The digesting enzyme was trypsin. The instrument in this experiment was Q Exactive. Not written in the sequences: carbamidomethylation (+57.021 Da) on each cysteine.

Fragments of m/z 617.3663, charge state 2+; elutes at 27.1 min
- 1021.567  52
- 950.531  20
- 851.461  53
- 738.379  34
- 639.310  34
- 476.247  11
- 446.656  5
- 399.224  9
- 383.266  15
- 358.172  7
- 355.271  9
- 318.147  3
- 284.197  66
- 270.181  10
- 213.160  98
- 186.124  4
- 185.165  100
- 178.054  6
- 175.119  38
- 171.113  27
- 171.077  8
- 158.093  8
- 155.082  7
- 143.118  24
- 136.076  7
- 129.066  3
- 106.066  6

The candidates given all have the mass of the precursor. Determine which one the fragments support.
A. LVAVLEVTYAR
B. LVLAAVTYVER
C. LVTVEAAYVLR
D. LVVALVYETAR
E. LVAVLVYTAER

E (LVAVLVYTAER).

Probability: 0.99
Assigned peaks:
y1 +R: 175.119
y4 +TAE: 476.247
y5 +Y: 639.310
y6 +V: 738.379
y7 +L: 851.461
y8 +V: 950.531
y9 +A: 1021.567
b2 +LV: 213.160
b3 +A: 284.197
b4 +V: 383.266
y1-NH3: 158.093
y3-NH3: 358.172
a2: 185.165
a4: 355.271
internal VA-CO: 143.118
internal VA: 171.113
internal VAV: 270.181
imm(Y): 136.076